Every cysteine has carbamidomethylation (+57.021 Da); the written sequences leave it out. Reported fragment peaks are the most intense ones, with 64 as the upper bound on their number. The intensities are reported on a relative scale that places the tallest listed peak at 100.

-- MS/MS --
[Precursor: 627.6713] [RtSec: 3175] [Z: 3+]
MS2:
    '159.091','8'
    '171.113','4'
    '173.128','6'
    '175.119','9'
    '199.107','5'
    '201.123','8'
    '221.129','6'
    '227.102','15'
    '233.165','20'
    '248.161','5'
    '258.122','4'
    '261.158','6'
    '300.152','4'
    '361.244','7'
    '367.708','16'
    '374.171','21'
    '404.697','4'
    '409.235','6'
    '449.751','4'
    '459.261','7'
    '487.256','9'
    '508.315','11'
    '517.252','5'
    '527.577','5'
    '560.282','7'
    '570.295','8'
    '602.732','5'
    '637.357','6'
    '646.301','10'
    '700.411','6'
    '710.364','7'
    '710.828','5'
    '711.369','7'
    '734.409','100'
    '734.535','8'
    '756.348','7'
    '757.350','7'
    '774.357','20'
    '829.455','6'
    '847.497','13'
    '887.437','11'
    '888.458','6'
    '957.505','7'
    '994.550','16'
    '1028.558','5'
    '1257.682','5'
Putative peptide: WAM[Oxidation]LGAAGIFIPEFLTK
Reliability: 0.99
Formula: C91H137N19O22S | Matched intensity: 68% | Cleavages seen: 10 of 16 | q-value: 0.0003 | Observed mass: 1879.992 Da | Order not shown by the fragments: W1-A2, M3-A6, A7-G8, T16-K17
Annotated peaks:
159.091 → imm. W
171.113 → internal-LG
199.107 → internal-PE-28
227.102 → internal-PE
233.165 → internal-IF-28
248.161 → y2
258.122 → b2
261.158 → internal-IF
361.244 → y3
367.708 → y6^2
374.171 → internal-PEF
487.256 → internal-FIPE
508.315 → y4
637.357 → y5
646.301 → b6
710.364 → b8-64
734.409 → y6
756.348 → b8-18
774.357 → b8
847.497 → y7
887.437 → b9
994.550 → y8

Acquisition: The analysed material came from Nicotiana benthamiana. Sample details: material: leaf; treatment: biotin labelling; time: 30 min; extract: streptavidin enrichment of biotinylated proteins. Protease for the digest: trypsin. The instrument was Q Exactive, and the fragmentation method was HCD.